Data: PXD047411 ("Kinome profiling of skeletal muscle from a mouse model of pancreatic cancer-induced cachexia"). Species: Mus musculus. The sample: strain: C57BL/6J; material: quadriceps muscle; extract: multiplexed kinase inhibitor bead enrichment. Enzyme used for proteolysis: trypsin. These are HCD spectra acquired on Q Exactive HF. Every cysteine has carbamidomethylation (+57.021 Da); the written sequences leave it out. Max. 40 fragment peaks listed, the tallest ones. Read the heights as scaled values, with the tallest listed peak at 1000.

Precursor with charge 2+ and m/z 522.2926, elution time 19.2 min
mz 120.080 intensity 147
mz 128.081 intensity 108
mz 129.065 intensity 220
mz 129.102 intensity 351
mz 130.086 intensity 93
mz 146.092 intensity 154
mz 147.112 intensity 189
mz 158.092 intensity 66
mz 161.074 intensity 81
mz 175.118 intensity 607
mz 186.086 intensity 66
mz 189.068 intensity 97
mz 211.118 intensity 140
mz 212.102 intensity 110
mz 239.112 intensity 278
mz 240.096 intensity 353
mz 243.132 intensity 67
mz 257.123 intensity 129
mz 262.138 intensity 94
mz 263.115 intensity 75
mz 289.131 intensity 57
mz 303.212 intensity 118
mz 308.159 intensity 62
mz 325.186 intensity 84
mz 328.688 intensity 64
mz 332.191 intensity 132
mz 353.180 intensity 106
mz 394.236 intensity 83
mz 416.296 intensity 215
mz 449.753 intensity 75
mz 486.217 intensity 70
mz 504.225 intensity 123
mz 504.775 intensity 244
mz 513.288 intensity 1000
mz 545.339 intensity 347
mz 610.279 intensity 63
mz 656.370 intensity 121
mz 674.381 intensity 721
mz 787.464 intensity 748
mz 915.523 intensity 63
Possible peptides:
1. QQIEELKR - 50%
2. QQLEELKR - 50%
Measured neutral mass: 1042.571 Da
Identified fragments under the best match: parent-H2O^2 (513.288); y6 (787.464); y5 (674.381); y1 (175.118); b2-NH3 (240.096); y4 (545.339); b2-H2O (239.112); y3 (416.296); b2 (257.123); y5-H2O (656.370); y2 (303.212); b3-NH3 (353.180); y6^2 (394.236); y7-NH3^2 (449.753); int IE (243.132); y1-NH3 (158.092); y5-H2O^2 (328.688); y7 (915.523); b5-H2O (610.279)